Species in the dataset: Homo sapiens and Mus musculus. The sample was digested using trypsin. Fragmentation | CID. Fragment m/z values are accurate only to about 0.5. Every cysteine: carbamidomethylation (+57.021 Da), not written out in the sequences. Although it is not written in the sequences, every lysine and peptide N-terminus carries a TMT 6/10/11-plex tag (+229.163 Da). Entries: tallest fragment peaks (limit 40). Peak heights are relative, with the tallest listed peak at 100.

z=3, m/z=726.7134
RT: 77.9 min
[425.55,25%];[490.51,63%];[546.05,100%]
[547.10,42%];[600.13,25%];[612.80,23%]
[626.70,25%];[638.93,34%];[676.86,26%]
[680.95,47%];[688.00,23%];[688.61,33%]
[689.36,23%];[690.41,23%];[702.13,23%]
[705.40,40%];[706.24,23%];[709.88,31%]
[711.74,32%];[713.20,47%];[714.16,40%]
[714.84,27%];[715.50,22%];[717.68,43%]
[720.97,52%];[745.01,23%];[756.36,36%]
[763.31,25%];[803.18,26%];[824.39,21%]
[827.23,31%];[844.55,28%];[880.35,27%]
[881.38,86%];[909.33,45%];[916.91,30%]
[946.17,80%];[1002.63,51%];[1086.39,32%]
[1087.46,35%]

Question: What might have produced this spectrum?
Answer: DLAALHEICVAHSDELR
Probability: 0.99
Runners-up: none

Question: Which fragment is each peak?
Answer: 425.55 (b6²⁺); 490.51 (b7²⁺); 600.13 (b4 or y10²⁺); 626.70 (b9²⁺); 676.86 (b10²⁺); 711.74 (b11²⁺); 713.20 (b5); 720.97 (precursor-H2O³⁺); 756.36 (y6); 824.39 (b13²⁺); 827.23 (y7); 881.38 (b14²⁺); 946.17 (b15²⁺); 1002.63 (b16²⁺); 1086.39 (y9)

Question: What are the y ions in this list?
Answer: y6, y7 and y9.

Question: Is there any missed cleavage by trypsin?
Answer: Missed sites: 0.

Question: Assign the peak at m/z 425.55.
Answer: The annotation at m/z 425.55 is b6²⁺, which stands for the first 6 residues (DLAALH), charge 2+.

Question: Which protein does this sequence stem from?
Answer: Ras GTPase-activating protein 1 (RASA1, P20936, Homo sapiens), residues 994 to 1010 (shared; other genes: 1).